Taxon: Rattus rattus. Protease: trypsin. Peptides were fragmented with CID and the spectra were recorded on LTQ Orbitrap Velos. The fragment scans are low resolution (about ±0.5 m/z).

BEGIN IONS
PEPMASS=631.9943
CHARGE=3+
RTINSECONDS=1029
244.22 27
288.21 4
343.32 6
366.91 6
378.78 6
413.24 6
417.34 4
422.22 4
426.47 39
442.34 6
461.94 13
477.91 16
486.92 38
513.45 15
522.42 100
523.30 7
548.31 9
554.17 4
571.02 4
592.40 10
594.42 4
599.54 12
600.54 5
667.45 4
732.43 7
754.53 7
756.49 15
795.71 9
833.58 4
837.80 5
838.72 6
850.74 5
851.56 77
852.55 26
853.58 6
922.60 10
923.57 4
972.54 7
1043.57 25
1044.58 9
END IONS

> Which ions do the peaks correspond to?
[(754.53, "y4"), (851.56, "y5 +P"), (426.47, "y5(2+)"), (922.60, "y6 +A"), (461.94, "y6(2+)"), (442.34, "b1 +[iTRAQ8plex]-H"), (343.32, "b4(2+) +GDA"), (756.49, "b5 +A"), (378.78, "b5(2+)"), (422.22, "b6(2+) +S"), (972.54, "b7 +E"), (486.92, "b7(2+)"), (1043.57, "b8 +A"), (522.42, "b8(2+)"), (571.02, "b9(2+) +P"), (592.40, "b12(3+) +SK[iTRAQ8plex]D"), (833.58, "y5-H2O"), (413.24, "b6-H2O(2+)"), (477.91, "b7-H2O(2+)"), (513.45, "b8-H2O(2+)"), (852.55, "y5+i"), (923.57, "y6+i"), (1044.58, "b8+i")]

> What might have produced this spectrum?
[iTRAQ8plex]-HGDAASEAPSK[iTRAQ8plex]DT [firm, 99%]

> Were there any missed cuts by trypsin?
Missed after K11; count 1.

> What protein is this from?
Chromogranin-A (Chga, P10354, Rattus norvegicus), residues 132 to 144.

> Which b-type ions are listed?
b1, b4, b5, b6, b7, b8, b9 and b12.

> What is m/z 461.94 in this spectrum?
m/z 461.94 corresponds to y6(2+), i.e. the last 6 residues (APSKDT), charge 2+.